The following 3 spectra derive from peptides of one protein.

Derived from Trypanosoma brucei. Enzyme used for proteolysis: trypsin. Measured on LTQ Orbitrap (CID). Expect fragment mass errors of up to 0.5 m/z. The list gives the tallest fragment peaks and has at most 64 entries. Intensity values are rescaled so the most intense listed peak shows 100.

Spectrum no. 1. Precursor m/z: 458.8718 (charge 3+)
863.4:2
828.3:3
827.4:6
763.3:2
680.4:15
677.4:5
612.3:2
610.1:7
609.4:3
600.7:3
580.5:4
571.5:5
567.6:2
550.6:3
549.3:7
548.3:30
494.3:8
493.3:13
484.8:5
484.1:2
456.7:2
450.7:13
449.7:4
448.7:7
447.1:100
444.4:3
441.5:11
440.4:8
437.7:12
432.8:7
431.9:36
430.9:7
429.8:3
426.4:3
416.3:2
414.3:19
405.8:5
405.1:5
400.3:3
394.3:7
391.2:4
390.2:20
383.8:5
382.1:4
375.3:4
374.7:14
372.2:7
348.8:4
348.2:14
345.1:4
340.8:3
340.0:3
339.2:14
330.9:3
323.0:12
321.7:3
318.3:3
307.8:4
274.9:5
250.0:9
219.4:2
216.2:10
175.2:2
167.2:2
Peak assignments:
y1	175.2
b2	216.2
y6-H2O^2+	339.2
y6^2+	348.2
y3-H2O	372.2
y7-H2O^2+	374.7
y7^2+	383.8
y3	390.2
y3 isotope	391.2
b7^2+	414.3
y8^2+	441.5
b9^2+	493.3
y5	548.3
y5 isotope	549.3
b11^2+	600.7
b5	609.4
b6	680.4
b7	827.4
b7 isotope	828.3
Assignment: SKDYDAM(+15.99)SANTR (very strong)

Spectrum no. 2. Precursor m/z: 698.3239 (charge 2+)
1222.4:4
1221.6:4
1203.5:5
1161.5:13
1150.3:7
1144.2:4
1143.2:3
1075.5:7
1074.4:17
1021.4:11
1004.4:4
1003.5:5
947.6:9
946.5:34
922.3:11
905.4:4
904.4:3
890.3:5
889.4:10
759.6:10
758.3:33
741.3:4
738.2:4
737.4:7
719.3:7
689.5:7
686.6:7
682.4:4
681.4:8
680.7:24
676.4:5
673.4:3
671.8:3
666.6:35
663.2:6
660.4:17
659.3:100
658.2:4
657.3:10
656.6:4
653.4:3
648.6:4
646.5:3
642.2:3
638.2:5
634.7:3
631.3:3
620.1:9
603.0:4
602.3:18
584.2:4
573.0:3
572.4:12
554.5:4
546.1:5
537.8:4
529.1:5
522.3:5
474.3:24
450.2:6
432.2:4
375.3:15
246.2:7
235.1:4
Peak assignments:
b2	235.1
y2	246.2
y3	375.3
b4-H2O	432.2
b4	450.2
y4	474.3
y10^2+	537.8
y11-H2O^2+	572.4
y5	602.3
b6-H2O	620.1
b6	638.2
y6	659.3
y6 isotope	660.4
parent-H2O^2+	689.5
b7-H2O	719.3
b7	737.4
b7 isotope	738.2
y7-NH3	741.3
y7	758.3
y8	889.4
y8 isotope	890.3
b9-H2O	904.4
b9-NH3	905.4
b9	922.3
y9	946.5
y9 isotope	947.6
b10-H2O	1003.5
b10	1021.4
y10	1074.4
y10 isotope	1075.5
b11	1150.3
y11	1161.5
b12-H2O	1203.5
b12	1221.6
b12 isotope	1222.4
Assignment: M(+15.99)SSQGMVGQVEAR (very strong)

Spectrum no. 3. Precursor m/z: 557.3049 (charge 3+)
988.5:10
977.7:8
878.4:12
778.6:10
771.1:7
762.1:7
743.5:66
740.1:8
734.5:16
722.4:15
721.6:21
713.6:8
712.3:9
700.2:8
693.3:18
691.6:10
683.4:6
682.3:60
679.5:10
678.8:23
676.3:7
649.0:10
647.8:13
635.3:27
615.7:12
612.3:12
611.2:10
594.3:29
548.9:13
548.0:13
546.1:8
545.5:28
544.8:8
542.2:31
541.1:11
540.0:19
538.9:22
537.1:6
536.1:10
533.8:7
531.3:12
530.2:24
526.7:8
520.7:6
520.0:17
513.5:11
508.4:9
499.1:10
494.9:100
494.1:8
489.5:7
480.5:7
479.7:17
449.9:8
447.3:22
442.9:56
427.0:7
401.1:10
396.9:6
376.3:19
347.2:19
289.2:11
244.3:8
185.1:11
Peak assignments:
b2	185.1
y2	289.2
y3	376.3
y7^2+	396.9
b4	401.1
y4	447.3
b10^2+	489.5
y9^2+	494.9
b11^2+	538.9
y5	594.3
b12^2+	612.3
y12^2+	635.3
y6-NH3	676.3
y13^2+	678.8
b7 or b14-H2O^2+	682.3
b14^2+	691.6
y6	693.3
y14^2+	743.5
b10	977.7
y9	988.5
Assignment: ALESPLAPVVVM(+15.99)ASNR (very strong)

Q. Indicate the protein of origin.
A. RuvB-like helicase (Tb04.29M18.640, Q583J3).

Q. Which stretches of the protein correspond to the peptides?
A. MSSQGMVGQVEAR (39-51), SKDYDAMSANTR (213-224), ALESPLAPVVVMASNR (316-331).

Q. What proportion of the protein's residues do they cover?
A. 41 of the 474 residues, or 9%.